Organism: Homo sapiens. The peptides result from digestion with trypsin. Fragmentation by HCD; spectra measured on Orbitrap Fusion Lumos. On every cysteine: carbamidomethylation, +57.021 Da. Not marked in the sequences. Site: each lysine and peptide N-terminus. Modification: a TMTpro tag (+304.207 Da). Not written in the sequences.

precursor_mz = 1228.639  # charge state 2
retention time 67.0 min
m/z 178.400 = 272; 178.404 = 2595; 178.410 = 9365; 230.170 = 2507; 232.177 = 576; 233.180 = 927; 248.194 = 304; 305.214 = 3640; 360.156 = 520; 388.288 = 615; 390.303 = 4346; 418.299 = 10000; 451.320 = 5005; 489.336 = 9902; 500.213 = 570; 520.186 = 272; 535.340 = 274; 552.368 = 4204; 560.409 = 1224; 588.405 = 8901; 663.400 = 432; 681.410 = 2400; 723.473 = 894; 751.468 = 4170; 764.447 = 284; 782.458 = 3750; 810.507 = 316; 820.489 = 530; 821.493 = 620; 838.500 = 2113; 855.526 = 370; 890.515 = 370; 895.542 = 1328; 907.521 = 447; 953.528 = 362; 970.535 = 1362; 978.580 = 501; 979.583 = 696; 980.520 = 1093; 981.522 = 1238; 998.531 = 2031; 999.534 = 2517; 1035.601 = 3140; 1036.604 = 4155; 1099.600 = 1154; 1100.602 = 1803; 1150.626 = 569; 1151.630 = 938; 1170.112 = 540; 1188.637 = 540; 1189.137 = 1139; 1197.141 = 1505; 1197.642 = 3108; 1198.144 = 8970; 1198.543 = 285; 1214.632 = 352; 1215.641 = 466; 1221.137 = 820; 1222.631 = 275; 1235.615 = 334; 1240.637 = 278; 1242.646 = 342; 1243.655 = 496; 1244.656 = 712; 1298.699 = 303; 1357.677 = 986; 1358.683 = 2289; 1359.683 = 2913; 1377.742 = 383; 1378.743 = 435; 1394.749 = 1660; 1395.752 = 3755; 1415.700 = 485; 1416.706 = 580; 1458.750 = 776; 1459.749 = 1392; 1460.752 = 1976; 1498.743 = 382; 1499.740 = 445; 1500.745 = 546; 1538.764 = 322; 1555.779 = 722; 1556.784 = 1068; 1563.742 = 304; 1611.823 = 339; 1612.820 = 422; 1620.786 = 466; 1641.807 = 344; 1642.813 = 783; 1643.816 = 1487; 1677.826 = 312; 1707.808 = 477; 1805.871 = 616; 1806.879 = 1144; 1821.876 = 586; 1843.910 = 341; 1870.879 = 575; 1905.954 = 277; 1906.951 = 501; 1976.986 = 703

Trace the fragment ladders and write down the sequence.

Precursor m/z 1228.639, charge 2+, neutral mass 2455.263 Da.

y ions, from the C-terminus, starting at water plus a proton (19.018):
y1 451.320: +432.302 = K(+304.21)
y2 552.368: +101.048 = T
y3 681.410: +129.042 = E
y4 782.458: +101.048 = T
y5 895.542: +113.084 = L/I
y7 1099.600: +204.058 = possibly G + M(+15.99)
y8 1214.632: +115.032 = D
y10 1458.750: +244.118 = possibly F + P, or L/I + M
End of the y ladder to MH+: 997.52 = a gap (residues unknown)

b ladder (N-terminus first), start = proton (1.007):
b1 418.299: +417.292 = L/I with the terminal +304.21
b2 489.336: +71.037 = A
b3 588.405: +99.069 = V
b4 751.468: +163.063 = Y
b5 838.500: +87.032 = S
b6 998.531: +160.031 = C(+57.02)
b8 1242.646: +244.115 = possibly F + P, or L/I + M
b9 1357.677: +115.031 = D

Together the steps give LAVYSC[gap 244.115]D[gap 204.058]LTETK, with each open stretch written as its mass. Any L could be I.

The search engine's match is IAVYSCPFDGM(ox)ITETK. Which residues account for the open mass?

The gap of 244.115 is PF, calculated 244.121.
The gap of 204.058 is GM(ox), calculated 204.057.
Calculated mass 2455.262 Da; observed 2455.263 Da.

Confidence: 0.99
Fragment ions: y1 (451.320), y2 (552.368), y3 (681.410), y4 (782.458), y5 (895.542), y7 (1099.600), y8 (1214.632), y10 (1458.750), b1 (418.299), b2 (489.336), b3 (588.405), b4 (751.468), b5 (838.500), b6 (998.531), b8 (1242.646), b9 (1357.677), y2-NH3 (535.340), y3-H2O (663.400), y4-H2O (764.447), y6-CH4SO (978.580), y7-CH4SO (1035.601), y8-CH4SO (1150.626), y10-CH4SO (1394.749), y12-CH4SO (1641.807), b5-H2O (820.489), b6-H2O (980.520), a1 (390.303), a3 (560.409), a4 (723.473), a5 (810.507), a6 (970.535), PFD internal (360.156), CPFD internal (520.186), cleaved tag (305.214), b6-H2O M+1 (981.522), b6 M+1 (999.534), y8 M+1 (1215.641), b8 M+1 (1243.655), b8 M+2 (1244.656)